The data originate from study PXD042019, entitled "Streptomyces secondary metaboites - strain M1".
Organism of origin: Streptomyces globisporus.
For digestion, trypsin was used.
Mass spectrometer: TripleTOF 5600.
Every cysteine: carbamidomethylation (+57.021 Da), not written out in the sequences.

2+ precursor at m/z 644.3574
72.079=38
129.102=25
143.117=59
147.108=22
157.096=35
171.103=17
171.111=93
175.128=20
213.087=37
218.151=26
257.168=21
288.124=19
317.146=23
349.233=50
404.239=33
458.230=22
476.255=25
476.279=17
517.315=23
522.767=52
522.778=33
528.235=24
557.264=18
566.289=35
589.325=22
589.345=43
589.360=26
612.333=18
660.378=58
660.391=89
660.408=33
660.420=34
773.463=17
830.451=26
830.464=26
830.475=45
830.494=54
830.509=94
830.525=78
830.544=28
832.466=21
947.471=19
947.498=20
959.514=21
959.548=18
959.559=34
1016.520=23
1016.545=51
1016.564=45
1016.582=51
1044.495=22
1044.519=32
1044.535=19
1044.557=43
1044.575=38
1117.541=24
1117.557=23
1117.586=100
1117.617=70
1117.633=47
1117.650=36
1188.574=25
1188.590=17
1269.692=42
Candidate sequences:
1. AVTGEGLALMAVR [99%]
PTMs: none; Elemental formula: C55H98N16O17S; Theoretical neutral mass: 1286.7017 Da; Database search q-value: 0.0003; Observed mass: 1286.700 Da
Peak identities: [(589.345, "y5"), (660.391, "y6"), (773.463, "y7"), (830.494, "y8"), (959.548, "y9"), (1016.564, "y10"), (1117.617, "y11"), (171.111, "b2"), (458.230, "b5"), (143.117, "a2"), (72.079, "imm V")]